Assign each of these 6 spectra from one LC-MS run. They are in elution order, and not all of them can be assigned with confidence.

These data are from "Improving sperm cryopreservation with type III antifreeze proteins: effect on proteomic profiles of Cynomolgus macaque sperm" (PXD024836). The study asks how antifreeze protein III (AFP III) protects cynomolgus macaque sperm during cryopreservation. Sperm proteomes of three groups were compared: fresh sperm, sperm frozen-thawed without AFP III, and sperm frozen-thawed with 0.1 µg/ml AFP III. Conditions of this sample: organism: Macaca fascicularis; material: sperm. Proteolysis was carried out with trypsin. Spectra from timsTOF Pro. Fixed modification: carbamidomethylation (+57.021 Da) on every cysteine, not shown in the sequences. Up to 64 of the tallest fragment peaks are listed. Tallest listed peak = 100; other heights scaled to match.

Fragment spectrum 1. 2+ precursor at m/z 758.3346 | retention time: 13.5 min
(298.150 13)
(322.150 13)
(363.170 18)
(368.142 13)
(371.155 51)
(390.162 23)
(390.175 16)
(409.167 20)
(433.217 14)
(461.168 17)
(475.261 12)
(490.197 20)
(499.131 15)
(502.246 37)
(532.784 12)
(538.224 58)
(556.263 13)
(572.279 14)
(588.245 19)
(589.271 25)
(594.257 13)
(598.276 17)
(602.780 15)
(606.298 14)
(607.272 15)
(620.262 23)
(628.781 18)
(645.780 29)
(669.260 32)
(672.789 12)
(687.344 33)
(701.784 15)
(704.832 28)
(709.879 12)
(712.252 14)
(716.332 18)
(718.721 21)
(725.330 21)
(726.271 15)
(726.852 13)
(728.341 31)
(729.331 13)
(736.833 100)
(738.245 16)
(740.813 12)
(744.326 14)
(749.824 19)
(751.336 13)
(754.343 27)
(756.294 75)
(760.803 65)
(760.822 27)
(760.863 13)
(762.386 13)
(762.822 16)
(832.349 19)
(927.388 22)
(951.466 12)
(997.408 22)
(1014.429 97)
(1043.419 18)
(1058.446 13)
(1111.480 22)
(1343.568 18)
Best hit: TASELSK[+43.0058]SMESM[+15.9949]R
Probability: 0.90
Calculated mass: 1514.6705 Da
Precursor mass error: -10.4 ppm
Bond coverage: 8 of 12
Residues whose order the peaks leave open: T1-A2, E4-L5, E10-S11, M12-R13
Peak labels:
* 322.150 = y2+
* 538.224 = y4+
* 669.260 = y5+
* 756.294 = y6+
* 927.388 = y7+
* 1014.429 = y8+
* 628.781 = y10++
* 1343.568 = y11+
* 502.246 = b5+
* 589.271 = b6+
* 997.408 = y8-NH3+
* 620.262 = y10-NH3++
* 371.155 = b4-H2O+
* 749.824 = parent-NH3++
* 390.175 = K[+43.0058]SM internal

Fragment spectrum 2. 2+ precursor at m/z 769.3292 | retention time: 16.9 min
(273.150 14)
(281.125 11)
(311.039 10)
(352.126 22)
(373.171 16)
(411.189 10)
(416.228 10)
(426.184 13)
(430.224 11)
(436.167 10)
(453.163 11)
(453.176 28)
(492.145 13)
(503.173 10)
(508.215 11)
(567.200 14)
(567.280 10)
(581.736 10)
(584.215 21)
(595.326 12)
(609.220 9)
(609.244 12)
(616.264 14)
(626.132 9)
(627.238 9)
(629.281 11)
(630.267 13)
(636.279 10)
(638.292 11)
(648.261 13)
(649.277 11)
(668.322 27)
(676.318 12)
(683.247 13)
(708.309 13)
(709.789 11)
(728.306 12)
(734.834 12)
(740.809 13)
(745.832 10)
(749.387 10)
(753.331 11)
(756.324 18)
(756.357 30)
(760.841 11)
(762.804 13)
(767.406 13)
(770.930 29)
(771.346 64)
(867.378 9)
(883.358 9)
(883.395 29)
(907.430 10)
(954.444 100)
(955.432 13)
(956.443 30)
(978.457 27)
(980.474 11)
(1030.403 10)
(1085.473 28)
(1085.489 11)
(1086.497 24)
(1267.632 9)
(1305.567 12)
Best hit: TMGYMAQSTQYEK
Probability: 0.90
Calculated mass: 1536.6589 Da
Precursor mass error: -9.8 ppm
Bond coverage: 4 of 12
Residues whose order the peaks leave open: T1-M2, G3-Y4, A6-S8, T9-K13
Peak labels:
* 668.322 = y5+
* 954.444 = y8+
* 1085.489 = y9+
* 1305.567 = y11+
* 453.176 = b4+
* 584.215 = b5+
* 616.264 = y10-NH3++

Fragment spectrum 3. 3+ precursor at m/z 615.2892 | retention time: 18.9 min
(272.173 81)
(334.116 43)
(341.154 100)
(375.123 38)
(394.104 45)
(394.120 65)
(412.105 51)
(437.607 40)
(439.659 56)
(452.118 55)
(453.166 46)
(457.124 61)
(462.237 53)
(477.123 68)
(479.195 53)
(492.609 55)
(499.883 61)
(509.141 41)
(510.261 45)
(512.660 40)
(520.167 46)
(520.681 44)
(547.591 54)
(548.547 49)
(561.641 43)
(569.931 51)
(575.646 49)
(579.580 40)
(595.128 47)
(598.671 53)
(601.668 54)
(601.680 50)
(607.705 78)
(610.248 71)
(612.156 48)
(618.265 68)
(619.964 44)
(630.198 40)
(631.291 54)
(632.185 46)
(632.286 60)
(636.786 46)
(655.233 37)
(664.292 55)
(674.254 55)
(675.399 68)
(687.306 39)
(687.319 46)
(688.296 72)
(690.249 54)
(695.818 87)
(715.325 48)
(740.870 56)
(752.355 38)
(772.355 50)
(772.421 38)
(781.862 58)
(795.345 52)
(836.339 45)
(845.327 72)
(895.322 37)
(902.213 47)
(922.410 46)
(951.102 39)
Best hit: none found

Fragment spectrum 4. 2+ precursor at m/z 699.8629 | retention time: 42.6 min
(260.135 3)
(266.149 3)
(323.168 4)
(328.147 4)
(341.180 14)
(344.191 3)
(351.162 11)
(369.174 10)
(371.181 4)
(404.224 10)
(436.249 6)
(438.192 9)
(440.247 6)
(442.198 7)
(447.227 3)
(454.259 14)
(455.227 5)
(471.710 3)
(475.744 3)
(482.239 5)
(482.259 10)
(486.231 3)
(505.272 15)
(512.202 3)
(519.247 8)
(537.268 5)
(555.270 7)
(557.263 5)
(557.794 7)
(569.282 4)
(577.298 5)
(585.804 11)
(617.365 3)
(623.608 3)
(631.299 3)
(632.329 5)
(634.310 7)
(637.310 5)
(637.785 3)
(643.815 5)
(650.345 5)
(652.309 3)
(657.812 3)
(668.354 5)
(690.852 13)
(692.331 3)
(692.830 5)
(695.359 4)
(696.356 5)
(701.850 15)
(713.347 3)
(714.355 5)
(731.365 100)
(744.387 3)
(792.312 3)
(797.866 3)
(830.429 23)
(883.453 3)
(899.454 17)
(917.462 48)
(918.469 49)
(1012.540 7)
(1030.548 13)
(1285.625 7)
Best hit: IDGT[-18.0106]ISVPETWAK
Probability: 0.75
Other candidates: ID[-18.0106]GTISVPETWAK (prob. 0.10)
The peaks do not settle the modification site.
Peak labels (first sequence):
* 404.224 = y3+
* 505.272 = y4+
* 634.310 = y5+
* 731.365 = y6+
* 830.429 = y7+
* 917.462 = y8+
* 1030.548 = y9+
* 585.804 = y11++
* 1285.625 = y12+
* 369.174 = b4+
* 482.259 = b5+
* 569.282 = b6+
* 668.354 = b7+
* 713.347 = y6-H2O+
* 899.454 = y8-H2O+
* 1012.540 = y9-H2O+
* 577.298 = y11-NH3++
* 351.162 = b4-H2O+
* 650.345 = b7-H2O+
* 341.180 = a4+
* 454.259 = a5+
* 690.852 = parent-H2O++
* 328.147 = PET internal
* 918.469 = y8+ iso1

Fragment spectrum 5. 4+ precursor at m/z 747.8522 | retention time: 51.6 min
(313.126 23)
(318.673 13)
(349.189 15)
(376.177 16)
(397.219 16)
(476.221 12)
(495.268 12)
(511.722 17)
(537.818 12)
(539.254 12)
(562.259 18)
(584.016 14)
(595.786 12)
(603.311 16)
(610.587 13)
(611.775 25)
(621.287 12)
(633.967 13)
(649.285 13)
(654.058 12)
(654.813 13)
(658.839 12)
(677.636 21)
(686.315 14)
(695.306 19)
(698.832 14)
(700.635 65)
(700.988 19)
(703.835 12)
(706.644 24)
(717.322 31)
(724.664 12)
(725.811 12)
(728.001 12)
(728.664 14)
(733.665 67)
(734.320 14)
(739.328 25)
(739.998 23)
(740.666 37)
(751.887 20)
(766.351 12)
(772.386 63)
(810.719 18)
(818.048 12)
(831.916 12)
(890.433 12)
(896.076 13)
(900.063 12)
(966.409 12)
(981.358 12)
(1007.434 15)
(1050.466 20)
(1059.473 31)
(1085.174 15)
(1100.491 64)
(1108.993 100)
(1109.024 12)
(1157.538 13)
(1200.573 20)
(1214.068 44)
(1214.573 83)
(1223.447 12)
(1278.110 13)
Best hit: LGVHSTSCHGWIIGEHGDSSVPLWSGVN
Probability: 0.90
Calculated mass: 2987.3984 Da
Precursor mass error: -6.3 ppm
Bond coverage: 7 of 27
Residues whose order the peaks leave open: L1-W11, I12-S19, S25-N28
Peak labels:
* 376.177 = y4+
* 562.259 = y5+
* 772.386 = y7+
* 611.775 = b11++
* 677.636 = b19+++
* 1059.473 = b20++
* 706.644 = b20+++
* 1109.024 = b21++
* 1157.538 = b22++
* 1214.068 = b23++
* 1200.573 = y12-NH3+
* 1050.466 = b20-H2O++
* 397.219 = PLW internal
* 1214.573 = b23++ iso1

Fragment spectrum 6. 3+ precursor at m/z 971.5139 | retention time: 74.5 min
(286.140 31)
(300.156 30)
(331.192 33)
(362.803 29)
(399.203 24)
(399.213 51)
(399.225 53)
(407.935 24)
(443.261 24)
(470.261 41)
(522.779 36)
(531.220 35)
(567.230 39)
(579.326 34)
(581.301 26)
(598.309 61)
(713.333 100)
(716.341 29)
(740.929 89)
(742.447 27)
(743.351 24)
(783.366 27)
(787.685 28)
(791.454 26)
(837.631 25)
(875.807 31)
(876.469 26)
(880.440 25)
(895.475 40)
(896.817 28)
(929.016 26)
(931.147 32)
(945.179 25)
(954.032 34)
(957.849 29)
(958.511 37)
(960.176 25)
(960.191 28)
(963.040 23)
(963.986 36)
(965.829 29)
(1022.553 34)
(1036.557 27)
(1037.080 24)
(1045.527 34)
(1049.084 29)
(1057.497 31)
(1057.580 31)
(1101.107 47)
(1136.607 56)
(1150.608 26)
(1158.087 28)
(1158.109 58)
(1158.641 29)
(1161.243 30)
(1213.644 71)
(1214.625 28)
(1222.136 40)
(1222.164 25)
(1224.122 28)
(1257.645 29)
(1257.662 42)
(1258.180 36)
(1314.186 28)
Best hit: DLGLAQDSATSTK[+43.0058]TPILLGSLAHQIYR
Probability: 0.35
Peak labels:
* 579.326 = y4+
* 522.779 = y9++
* 740.929 = y13++
* 791.454 = y14++
* 1158.109 = y21++
* 1222.164 = y22++
* 1257.662 = y23++
* 1314.186 = y24++
* 876.469 = y24+++
* 895.475 = y25+++
* 286.140 = b3+
* 399.225 = b4+
* 470.261 = b5+
* 598.309 = b6+
* 713.333 = b7+
* 1213.644 = y22-NH3++
* 581.301 = b6-NH3+
* 783.366 = b8-NH3+
* 965.829 = parent-NH3+++